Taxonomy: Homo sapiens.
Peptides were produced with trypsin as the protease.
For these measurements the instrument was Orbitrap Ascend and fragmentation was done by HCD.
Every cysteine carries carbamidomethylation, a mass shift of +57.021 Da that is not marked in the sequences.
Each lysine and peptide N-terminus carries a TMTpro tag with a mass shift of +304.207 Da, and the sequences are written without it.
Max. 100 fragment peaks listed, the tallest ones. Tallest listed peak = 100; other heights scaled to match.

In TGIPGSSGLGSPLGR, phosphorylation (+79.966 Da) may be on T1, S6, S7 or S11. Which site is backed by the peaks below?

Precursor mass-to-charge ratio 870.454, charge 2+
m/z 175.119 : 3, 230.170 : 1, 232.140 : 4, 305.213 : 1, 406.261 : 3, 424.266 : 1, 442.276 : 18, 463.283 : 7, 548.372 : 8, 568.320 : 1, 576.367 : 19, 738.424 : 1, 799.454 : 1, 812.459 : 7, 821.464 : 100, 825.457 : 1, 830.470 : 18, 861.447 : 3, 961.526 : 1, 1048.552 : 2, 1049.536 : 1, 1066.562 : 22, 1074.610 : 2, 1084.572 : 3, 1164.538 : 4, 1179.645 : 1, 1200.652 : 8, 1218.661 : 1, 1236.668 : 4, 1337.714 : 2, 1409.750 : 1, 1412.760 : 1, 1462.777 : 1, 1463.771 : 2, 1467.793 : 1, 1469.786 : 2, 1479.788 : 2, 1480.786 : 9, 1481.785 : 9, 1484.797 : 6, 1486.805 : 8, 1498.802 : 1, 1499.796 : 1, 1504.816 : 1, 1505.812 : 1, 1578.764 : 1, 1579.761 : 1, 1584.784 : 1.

The evidence from b8 at 961.526 and b9 at 1074.610 fits S11 and not S7. Ion(s) b8 at 961.526 and b9 at 1074.610: match for S11, no match for S6. Modification at S11 explains b2 at 463.283, b3 at 576.367 and y12 at 1164.538; modification at T1 does not. With the modification at S11, the peptide reads TGIPGSSGLGS[Phospho]PLGR.

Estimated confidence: 99%
Peak labels: 821.464 = parent-H3PO4^2 | 1066.562 = y12-H3PO4 | 576.367 = b3 | 442.276 = y4 | 1200.652 = b11-H3PO4 | 548.372 = a3 | 463.283 = b2 | 1164.538 = y12 | 1236.668 = y14-H3PO4 | 232.140 = y2 | 406.261 = b1 | 861.447 = parent-H2O^2 | 175.119 = y1 | 1074.610 = b9 | 568.320 = y6-H3PO4 | 738.424 = y8-H3PO4 | 799.454 = b6-H2O | 961.526 = b8 | 825.457 = y9-H3PO4 | 424.266 = y4-H2O | 1179.645 = y13-H3PO4 | 305.213 = cleaved tag